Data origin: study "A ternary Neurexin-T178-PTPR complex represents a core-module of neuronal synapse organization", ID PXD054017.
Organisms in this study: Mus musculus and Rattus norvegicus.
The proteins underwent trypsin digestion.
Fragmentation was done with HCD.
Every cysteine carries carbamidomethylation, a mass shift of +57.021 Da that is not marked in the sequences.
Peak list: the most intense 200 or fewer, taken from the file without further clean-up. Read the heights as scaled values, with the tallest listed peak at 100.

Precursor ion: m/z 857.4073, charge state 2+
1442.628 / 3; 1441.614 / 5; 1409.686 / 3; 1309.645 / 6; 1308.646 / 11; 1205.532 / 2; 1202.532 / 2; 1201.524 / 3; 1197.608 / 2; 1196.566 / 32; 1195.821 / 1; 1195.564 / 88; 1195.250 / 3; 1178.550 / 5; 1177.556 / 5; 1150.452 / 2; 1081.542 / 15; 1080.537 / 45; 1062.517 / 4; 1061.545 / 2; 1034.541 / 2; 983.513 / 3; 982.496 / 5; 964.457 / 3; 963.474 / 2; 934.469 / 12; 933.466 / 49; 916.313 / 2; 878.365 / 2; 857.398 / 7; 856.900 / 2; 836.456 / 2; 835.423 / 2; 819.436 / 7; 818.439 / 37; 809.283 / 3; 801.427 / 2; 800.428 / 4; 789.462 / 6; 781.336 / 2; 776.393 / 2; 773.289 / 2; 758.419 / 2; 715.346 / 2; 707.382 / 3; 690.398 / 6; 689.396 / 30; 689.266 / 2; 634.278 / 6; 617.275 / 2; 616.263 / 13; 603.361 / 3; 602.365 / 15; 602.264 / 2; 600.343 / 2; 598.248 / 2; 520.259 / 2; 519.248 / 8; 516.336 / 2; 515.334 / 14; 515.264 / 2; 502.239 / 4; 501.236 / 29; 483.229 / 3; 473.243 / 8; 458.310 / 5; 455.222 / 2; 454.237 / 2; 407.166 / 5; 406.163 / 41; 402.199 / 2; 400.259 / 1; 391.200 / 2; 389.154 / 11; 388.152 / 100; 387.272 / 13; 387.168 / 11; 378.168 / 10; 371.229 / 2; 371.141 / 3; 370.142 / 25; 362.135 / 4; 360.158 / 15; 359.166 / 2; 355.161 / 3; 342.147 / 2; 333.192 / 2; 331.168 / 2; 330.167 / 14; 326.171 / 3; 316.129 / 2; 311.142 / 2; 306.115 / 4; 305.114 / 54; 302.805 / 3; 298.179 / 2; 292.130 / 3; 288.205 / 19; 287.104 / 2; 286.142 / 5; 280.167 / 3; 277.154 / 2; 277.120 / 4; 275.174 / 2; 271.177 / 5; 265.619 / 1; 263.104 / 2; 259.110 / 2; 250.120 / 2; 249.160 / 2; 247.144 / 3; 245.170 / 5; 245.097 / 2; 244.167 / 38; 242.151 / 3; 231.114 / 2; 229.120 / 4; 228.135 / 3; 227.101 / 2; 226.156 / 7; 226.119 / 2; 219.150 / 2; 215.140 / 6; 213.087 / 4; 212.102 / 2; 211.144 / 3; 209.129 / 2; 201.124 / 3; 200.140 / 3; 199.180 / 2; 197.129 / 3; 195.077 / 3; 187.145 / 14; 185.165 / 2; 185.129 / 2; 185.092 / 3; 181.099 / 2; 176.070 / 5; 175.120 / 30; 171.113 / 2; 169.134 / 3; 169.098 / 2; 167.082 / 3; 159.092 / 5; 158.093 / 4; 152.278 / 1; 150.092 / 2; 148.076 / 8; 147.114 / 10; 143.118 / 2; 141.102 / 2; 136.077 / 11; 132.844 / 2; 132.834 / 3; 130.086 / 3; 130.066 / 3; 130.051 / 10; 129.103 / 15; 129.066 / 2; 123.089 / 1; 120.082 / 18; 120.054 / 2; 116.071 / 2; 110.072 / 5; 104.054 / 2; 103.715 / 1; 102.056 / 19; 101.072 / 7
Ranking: {"(fo)-FETIDFDESSGAVLR": "85%"}
PTMs: formylation on the N-terminus | Chemical formula: C75H112N18O28 | Cleavages seen: 14 of 14 | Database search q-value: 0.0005 | Neutral mass: 1712.800 Da | Residues whose order the peaks leave open: none
Fragment ions: 175.120 y1; 288.205 y2; 387.272 y3; 458.310 y4; 515.334 y5; 602.365 y6; 689.396 y7; 818.439 y8; 933.466 y9; 1080.537 y10; 1195.564 y11; 1308.646 y12; 1409.686 y13; 176.070 b1; 305.114 b2; 406.163 b3; 519.248 b4; 634.278 b5; 781.336 b6; 158.093 y1-NH3; 271.177 y2-NH3; 800.428 y8-H2O; 1062.517 y10-H2O; 1177.556 y11-H2O; 287.104 b2-H2O; 388.152 b3-H2O; 501.236 b4-H2O; 616.263 b5-H2O; 878.365 b7-H2O; 148.076 a1; 277.120 a2; 378.168 a3; 101.072 int. GA-CO; 129.066 int. GA; 143.118 int. AV-CO; 171.113 int. AV; 187.145 int. TI-CO; 197.129 int. TI-H2O; 201.124 int. ID-CO; 215.140 int. TI; 228.135 int. GAV; 229.120 int. ID; 263.104 int. DF; 330.167 int. TID; 102.056 immonium E; 120.082 immonium F; 306.115 b2+i; 331.168 int. TID+i; 389.154 b3-H2O+i; 407.166 b3+i; 502.239 b4-H2O+i; 516.336 y5+i; 690.398 y7+i; 801.427 y8-H2O+i; 819.436 y8+i; 934.469 y9+i; 1081.542 y10+i; 1178.550 y11-H2O+i; 1196.566 y11+i; 1309.645 y12+i